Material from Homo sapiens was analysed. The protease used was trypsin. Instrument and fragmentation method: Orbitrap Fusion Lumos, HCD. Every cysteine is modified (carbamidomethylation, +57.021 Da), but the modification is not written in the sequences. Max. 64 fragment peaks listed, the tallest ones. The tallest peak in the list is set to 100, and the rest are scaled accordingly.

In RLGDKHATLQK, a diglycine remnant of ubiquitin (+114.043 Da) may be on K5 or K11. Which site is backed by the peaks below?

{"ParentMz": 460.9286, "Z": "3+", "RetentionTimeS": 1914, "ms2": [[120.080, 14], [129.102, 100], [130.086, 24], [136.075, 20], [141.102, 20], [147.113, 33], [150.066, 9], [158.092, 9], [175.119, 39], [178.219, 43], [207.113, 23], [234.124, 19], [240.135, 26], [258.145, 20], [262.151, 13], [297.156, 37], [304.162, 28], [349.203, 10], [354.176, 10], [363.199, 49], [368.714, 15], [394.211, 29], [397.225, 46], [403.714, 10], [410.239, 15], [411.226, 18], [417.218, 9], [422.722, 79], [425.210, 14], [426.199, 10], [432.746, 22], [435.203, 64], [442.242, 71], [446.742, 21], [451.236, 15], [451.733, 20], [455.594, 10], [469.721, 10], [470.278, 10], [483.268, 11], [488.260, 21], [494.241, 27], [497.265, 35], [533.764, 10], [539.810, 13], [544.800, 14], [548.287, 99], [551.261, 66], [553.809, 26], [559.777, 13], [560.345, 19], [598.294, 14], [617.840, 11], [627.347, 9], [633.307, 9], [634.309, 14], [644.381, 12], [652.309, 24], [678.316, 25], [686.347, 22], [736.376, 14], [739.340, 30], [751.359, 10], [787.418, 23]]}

When tested against y1 at 147.113, b8(2+) at 497.265 and b9(2+) at 553.809, the placement at K5 holds and the placement at K11 does not. The modification is on K5: RLGDK(+114.04)HATLQK.

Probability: 0.99
Labelled peaks:
y1-H2O 129.102
y1-NH3 130.086
y1 147.113
y2-NH3 258.145
y6(2+) 349.203
b6(2+) 411.226
b4-NH3 425.210
b4 442.242
b7(2+) 446.742
y7(2+) 470.278
b8-H2O(2+) 488.260
b8(2+) 497.265
b9-H2O(2+) 544.800
b9(2+) 553.809
y5 560.345
b10(2+) 617.840